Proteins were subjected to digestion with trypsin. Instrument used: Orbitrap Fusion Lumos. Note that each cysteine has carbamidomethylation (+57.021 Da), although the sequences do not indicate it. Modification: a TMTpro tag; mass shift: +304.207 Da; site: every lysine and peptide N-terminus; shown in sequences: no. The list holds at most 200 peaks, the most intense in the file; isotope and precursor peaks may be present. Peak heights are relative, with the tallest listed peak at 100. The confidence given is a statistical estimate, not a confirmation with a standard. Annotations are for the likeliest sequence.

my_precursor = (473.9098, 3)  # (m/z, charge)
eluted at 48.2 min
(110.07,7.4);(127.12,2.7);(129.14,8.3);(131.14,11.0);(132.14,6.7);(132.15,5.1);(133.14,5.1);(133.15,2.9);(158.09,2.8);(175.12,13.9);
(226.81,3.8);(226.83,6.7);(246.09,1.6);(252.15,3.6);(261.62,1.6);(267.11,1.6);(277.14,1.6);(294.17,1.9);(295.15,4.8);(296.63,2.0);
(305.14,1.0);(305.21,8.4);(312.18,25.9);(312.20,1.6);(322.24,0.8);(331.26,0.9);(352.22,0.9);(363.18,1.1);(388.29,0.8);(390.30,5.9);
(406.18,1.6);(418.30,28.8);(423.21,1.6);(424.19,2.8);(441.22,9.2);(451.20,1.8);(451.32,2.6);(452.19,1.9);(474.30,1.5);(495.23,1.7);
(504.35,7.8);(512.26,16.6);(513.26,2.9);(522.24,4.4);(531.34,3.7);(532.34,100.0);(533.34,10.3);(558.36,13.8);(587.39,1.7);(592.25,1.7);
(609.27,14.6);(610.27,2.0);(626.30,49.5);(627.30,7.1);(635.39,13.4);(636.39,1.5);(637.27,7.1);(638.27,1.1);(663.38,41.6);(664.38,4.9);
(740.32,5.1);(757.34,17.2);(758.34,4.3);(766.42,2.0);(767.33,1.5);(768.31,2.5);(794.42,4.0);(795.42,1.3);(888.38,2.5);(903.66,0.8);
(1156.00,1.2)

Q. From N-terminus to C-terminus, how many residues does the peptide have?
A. Residues: 9.

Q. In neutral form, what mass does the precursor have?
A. In daltons, 1418.708, from (m/z − 1.00728) × 3.

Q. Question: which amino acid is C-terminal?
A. Arginine, R.

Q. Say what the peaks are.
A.
175.12  y(1) +R
312.18  y(2) +H
441.22  y(3) +E
512.26  y(4) +A
626.30  y(5) +N
757.34  y(6) +M
888.38  y(7) +M
418.30  b(1) +L
532.34  b(2) +N
663.38  b(3) +M
794.42  b(4) +M
158.09  y(1)-17
294.17  y(2)-18
295.15  y(2)-17
423.21  y(3)-18
424.19  y(3)-17
495.23  y(4)-17
609.27  y(5)-17
305.14  y(5)-17^2
740.32  y(6)-17
390.30  a(1)
504.35  a(2)
635.39  a(3)
766.42  a(4)
246.09  int NM
267.11  int EH
452.19  int NAEH
110.07  immonium H
305.21  whole tag
127.12  reporter
129.14  reporter
131.14  reporter
132.14  reporter
132.15  reporter
133.14  reporter
133.15  reporter
513.26  y(4) iso1
533.34  b(2) iso1
610.27  y(5)-17 iso1
627.30  y(5) iso1
636.39  a(3) iso1
664.38  b(3) iso1
758.34  y(6) iso1
795.42  b(4) iso1

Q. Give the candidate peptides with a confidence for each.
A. {"LNMMNAEHR": "99%"}

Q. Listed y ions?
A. y1, y2, y3, y4, y5, y6 and y7.

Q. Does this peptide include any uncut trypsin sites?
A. None present.

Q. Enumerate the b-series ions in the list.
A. b1, b2, b3 and b4.

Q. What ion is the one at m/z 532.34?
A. m/z 532.34 is labelled b(2), which refers to the first 2 residues (LN), charge 1+.